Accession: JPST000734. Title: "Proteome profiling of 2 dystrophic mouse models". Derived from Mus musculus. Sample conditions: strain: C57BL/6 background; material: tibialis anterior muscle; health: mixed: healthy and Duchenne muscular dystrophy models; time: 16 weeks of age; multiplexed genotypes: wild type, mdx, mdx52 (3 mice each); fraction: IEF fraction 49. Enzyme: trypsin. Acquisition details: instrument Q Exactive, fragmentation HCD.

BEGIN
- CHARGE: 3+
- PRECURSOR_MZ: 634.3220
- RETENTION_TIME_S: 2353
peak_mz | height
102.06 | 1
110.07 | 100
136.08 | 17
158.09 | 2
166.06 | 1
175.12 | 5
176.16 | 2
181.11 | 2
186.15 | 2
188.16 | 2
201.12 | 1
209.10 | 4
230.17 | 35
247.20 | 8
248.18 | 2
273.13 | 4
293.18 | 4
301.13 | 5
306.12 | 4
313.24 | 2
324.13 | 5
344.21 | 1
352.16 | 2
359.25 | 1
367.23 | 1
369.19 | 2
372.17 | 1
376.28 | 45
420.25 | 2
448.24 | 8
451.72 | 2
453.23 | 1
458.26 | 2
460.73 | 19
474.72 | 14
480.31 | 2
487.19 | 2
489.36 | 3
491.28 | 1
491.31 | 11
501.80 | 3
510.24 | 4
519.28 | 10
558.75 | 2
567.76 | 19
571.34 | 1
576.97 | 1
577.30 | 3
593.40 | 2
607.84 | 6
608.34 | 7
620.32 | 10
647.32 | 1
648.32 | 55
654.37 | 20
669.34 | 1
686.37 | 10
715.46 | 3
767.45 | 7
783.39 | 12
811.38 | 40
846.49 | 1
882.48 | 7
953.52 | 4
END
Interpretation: (+229.16)-W(+31.99)AEYHADIYDK(+229.16) (90%)
Modifications: a TMT 6/10/11-plex tag on the N-terminus, dioxidation on W1 and a TMT 6/10/11-plex tag on K11
Formula: C82[13C]8H127N17[15N]2O26
Precursor mass error: +1.7 ppm
Protein match: 14 kDa phosphohistidine phosphatase (Phpt1, Q9DAK9)
Residues: 48-58
Species: Mus musculus
Interpreted peaks: y1+ = 376.28 | y2+ = 491.31 | y3+ = 654.37 | y4+ = 767.45 | y5+ = 882.48 | y6+ = 953.52 | b1+ = 448.24 | b2+ = 519.28 | b3+ = 648.32 | b4+ = 811.38 | b5++ = 474.72 | b6++ = 510.24 | b7++ = 567.76 | y1-NH3+ = 359.25 | b7-H2O++ = 558.75 | a1+ = 420.25 | a2+ = 491.28 | a3+ = 620.32 | a4+ = 783.39 | int HA-CO = 181.11 | int HA = 209.10 | int YH-CO = 273.13 | int YH = 301.13 | int HAD = 324.13 | int YHA = 372.17 | int YHAD = 487.19 | imm. E = 102.06 | imm. H = 110.07 | imm. Y = 136.08 | whole tag = 230.17